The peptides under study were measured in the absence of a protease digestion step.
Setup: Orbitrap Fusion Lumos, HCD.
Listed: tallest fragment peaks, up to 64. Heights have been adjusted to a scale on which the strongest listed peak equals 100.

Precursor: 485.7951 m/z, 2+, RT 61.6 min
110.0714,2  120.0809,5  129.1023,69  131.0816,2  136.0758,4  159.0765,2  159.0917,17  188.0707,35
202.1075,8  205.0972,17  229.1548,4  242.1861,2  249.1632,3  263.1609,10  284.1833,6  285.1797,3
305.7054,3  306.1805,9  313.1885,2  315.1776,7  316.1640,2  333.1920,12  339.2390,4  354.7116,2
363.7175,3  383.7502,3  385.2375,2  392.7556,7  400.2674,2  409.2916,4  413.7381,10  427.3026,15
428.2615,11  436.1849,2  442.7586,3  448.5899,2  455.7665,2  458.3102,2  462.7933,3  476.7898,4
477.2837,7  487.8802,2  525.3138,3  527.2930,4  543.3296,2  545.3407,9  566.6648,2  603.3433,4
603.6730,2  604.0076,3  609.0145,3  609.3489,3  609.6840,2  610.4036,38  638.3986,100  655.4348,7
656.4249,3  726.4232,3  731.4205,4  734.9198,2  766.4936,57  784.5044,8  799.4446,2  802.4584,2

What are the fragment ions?
y1 = 205.0972 | y2 = 333.1920 | y4 = 543.3296 | b2 = 159.0765 | b3 = 315.1776 | b4 = 428.2615 | b5 = 525.3138 | b5 2+ = 263.1609 | b6 = 638.3986 | b7 = 766.4936 | b7 2+ = 383.7502 | y2-NH3 = 316.1640 | a2 = 131.0816 | a4 = 400.2674 | a6 = 610.4036 | parent-H2O 2+ = 476.7898 | parent-NH3 2+ = 477.2837 | LK internal = 242.1861 | PLK internal = 339.2390 | imm W = 159.0917

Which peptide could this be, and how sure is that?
{"SARLPLKW": 0.99}

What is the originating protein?
Vascular endothelial growth factor receptor 3 (FLT4, P35916), residues 1073 to 1080.

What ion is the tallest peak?
That peak, m/z 638.3986, is b6: the first 6 residues (SARLPL), charge 1+.